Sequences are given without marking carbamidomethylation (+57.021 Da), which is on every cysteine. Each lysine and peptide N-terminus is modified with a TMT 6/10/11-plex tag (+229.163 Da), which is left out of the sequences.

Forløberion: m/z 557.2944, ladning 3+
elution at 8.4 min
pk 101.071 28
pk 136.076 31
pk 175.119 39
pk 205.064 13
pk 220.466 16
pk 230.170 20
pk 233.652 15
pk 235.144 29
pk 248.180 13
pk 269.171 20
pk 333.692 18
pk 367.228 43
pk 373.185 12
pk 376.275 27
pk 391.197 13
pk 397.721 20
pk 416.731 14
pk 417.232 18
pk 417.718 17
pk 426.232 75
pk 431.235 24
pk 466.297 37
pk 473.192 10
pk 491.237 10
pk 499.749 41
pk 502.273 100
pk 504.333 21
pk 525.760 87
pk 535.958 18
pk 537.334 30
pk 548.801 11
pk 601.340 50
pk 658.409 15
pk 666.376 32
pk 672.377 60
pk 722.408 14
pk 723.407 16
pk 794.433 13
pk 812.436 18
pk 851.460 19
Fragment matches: 175.119 = y1 +R, 431.235 = y3 +QQ, 502.273 = y4 +A, 601.340 = y5 +V, 672.377 = y6 +A, 367.228 = b1 +H, 466.297 = b2 +V, 233.652 = b2(2+), 537.334 = b3 +A, 269.171 = b3(2+), 666.376 = b4 +E, 333.692 = b4(2+), 794.433 = b5 +Q, 397.721 = b5(2+), 851.460 = b6 +G, 426.232 = b6(2+), 499.749 = b7(2+) +M[+15.9949], 812.436 = y8-CH4SO, 417.718 = b6-NH3(2+), 491.237 = b7-NH3(2+), 535.958 = prec-CH4SO(3+), 205.064 = int GM[+15.9949], 101.071 = Q immonium, 230.170 = whole tag
Peptide matches:
1) HVAEQGM[+15.9949]AVAQQR, probability 0.99
Chemical formula: C66[13C]4H117N22[15N]O22S
Calculated mass: 1668.8569 Da
Precursor error: +2.7 ppm
Backbone bonds with an ion: 11 of 12
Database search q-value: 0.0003
Specificity: one end was not made by the enzyme

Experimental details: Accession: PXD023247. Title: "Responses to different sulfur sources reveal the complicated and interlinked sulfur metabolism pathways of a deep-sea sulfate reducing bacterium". Sample: Oceanidesulfovibrio marinus. Recorded for this sample: run type: fraction series; strain: CS1; material: cells. Enzymatic digestion was performed using trypsin. Fragmentation was carried out by HCD, with Q Exactive Plus as the instrument.